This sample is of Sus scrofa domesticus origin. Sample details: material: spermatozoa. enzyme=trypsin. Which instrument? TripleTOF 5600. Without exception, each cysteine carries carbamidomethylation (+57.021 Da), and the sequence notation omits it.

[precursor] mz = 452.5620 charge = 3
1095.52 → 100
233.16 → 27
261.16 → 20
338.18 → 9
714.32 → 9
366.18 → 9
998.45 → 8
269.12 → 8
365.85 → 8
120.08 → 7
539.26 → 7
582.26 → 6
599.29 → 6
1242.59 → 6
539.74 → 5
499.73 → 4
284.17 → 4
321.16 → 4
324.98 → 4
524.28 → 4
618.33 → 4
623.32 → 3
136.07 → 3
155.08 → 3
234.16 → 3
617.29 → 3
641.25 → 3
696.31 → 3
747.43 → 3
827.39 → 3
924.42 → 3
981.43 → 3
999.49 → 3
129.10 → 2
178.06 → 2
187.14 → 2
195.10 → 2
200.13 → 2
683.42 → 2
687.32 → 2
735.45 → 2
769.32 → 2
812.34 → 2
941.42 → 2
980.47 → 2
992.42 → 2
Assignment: IFPGNLDNNSHK (confidence 0.99)
Error: +0.9 ppm
Matched intensity: 73%
Bond coverage: 7 of 11
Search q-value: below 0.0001
Measured neutral mass: 1354.664 Da
Peak identities: 1095.52 y10, 233.16 a2, 261.16 b2, 714.32 y6, 998.45 y9, 269.12 internal PGN, 539.26 y10-18^2, 582.26 y5-17, 599.29 y5, 1242.59 y11, 539.74 y10-17^2, 499.73 y9^2, 284.17 y2, 155.08 internal PG, 696.31 y6-18, 827.39 y7, 924.42 y8-17, 981.43 y9-17, 129.10 y1-18, 980.47 y9-18